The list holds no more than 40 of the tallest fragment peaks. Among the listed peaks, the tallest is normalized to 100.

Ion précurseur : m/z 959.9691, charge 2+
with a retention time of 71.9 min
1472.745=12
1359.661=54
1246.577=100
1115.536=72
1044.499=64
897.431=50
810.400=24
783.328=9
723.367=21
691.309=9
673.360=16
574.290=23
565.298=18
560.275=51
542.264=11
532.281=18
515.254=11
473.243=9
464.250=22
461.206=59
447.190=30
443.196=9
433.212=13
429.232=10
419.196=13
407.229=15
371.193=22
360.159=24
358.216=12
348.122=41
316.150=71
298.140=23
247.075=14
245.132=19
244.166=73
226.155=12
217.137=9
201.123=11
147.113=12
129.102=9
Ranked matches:
- VTDMLIMAFSSGTTGYPK: 99%
Mods: none; Formula: C85H135N19O27S2; Share of listed intensity explained: 90%; Cleavages seen: 15 of 17; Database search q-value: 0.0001; Protein: AMP-binding protein (GQ588_09185, A0A857DHM1); Position in protein: 202-219; Observed mass: 1917.924 Da
What each peak is:
m/z 129.102: y1-H2O+
m/z 147.113: y1+
m/z 201.123: b2+
m/z 217.137: int(ML-CO)
m/z 226.155: y2-H2O+
m/z 244.166: y2+
m/z 245.132: int(ML)
m/z 247.075: int(DM)
m/z 298.140: b3-H2O+
m/z 316.150: b3+
m/z 348.122: int(TDM)
m/z 358.216: int(MLI)
m/z 360.159: int(DML)
m/z 407.229: y3+
m/z 419.196: a4+
m/z 447.190: b4+
m/z 461.206: int(TDML)
m/z 464.250: y4+
m/z 473.243: int(DMLI)
m/z 532.281: a5+
m/z 542.264: b5-H2O+
m/z 560.275: b5+
m/z 565.298: y5+
m/z 673.360: b6+
m/z 723.367: y7+
m/z 810.400: y8+
m/z 897.431: y9+
m/z 1044.499: y10+
m/z 1115.536: y11+
m/z 1246.577: y12+
m/z 1359.661: y13+
m/z 1472.745: y14+

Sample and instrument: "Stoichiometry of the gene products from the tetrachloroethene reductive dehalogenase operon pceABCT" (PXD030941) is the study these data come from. Material from Dehalobacter restrictus was analysed. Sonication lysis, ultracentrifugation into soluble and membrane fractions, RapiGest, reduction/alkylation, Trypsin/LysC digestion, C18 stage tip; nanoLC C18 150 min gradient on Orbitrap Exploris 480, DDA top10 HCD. Digestion protease: trypsin. Instrument used: Orbitrap Exploris 480. Fragmentation used: HCD.